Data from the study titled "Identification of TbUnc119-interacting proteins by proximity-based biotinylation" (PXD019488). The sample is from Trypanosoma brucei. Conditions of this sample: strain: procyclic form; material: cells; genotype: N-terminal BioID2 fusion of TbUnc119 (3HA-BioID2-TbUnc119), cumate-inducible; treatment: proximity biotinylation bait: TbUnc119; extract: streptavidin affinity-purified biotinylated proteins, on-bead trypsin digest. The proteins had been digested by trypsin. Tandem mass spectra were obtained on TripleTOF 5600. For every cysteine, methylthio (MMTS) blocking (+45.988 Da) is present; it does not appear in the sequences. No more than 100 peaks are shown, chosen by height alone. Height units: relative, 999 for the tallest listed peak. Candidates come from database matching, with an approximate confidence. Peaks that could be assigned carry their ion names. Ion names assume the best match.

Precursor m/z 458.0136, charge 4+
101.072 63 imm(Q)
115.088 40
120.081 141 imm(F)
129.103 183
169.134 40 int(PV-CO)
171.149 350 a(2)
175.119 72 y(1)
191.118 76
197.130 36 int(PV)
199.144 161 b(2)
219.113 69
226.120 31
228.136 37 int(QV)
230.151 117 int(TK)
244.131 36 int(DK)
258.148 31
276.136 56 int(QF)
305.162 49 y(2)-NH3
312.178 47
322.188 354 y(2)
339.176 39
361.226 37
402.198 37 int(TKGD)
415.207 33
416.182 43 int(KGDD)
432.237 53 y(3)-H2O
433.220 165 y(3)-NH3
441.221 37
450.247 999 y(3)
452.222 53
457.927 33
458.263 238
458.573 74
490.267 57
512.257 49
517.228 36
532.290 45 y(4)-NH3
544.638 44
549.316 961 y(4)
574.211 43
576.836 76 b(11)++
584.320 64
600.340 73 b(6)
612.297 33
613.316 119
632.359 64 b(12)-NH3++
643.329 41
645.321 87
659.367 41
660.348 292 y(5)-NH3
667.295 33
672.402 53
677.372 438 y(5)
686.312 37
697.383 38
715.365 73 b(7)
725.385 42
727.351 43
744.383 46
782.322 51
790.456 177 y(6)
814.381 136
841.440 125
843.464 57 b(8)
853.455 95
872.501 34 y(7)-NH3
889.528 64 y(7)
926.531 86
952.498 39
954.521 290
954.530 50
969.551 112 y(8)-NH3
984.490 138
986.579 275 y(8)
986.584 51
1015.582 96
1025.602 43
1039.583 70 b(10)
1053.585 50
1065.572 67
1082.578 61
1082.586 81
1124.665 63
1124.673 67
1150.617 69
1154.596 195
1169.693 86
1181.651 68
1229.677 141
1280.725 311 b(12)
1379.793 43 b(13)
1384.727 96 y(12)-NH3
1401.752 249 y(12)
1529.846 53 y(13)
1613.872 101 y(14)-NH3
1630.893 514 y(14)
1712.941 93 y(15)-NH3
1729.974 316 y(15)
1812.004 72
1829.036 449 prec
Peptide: VVTKGDDKPVIQVQFR, probability 99%
Modifications: none | Precursor error: +2.5 ppm | Cleavages seen: 14 of 15 | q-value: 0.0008 | Protein match: Heat shock 70 kDa protein 4 (P11145) | Neutral mass: 1828.025 Da